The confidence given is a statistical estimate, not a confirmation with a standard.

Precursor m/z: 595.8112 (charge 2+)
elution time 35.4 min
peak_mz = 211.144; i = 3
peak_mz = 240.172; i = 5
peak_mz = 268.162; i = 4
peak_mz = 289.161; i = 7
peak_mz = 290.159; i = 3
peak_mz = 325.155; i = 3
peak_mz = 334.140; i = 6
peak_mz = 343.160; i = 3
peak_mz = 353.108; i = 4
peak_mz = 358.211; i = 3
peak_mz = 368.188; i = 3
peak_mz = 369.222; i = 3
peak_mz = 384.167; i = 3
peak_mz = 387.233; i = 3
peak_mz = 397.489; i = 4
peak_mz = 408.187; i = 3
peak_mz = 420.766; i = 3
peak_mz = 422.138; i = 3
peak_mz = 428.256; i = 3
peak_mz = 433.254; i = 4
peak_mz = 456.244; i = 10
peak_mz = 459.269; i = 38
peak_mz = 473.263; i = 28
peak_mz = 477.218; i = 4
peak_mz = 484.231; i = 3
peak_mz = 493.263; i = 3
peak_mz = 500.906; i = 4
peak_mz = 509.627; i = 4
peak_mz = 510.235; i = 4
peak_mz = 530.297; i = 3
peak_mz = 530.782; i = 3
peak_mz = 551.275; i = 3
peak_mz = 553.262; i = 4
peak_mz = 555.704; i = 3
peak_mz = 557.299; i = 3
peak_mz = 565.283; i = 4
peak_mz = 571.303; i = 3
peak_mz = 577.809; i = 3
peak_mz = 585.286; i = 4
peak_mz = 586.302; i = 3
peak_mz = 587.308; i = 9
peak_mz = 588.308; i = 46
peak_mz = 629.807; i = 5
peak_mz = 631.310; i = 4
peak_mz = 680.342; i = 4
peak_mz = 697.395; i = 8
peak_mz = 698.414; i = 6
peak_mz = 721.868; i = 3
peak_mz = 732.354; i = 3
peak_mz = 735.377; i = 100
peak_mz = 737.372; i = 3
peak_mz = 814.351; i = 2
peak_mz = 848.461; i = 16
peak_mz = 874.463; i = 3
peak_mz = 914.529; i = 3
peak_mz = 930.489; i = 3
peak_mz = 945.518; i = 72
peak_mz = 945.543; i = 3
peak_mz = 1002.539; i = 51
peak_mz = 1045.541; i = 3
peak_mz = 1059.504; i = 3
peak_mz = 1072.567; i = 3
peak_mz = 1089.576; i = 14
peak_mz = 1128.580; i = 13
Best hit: TSGPIFEGLGGR
Estimated confidence: very strong
Modifications: none | Error: -1.1 ppm | Backbone bonds with an ion: 8 of 11 | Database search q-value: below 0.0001 | Protein: DUF1330 domain-containing protein (CCNA_03572, A0A0H3CCJ9) | Location: 60-71 | Protein's organism: Caulobacter vibrioides | Neutral mass: 1189.608 Da | Residues the ladder does not order: G8-L9, G10-R12
Fragment ions: 211.144 int. PI | 268.162 int. GPI | 289.161 y3 | 325.155 b4-18 | 334.140 int. FEG | 343.160 b4 | 358.211 int. PIF | 368.188 y7^2+ | 456.244 b5 | 459.269 y5 | 473.263 y9^2+ | 493.263 y10-17^2+ | 588.308 y6 | 732.354 b7 | 735.377 y7 | 848.461 y8 | 945.518 y9 | 1002.539 y10 | 1089.576 y11

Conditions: Species of origin: Caulobacter vibrioides NA1000. The sample: strain: NA1000; medium: PYE. The protease here was trypsin. Instrument = timsTOF Pro.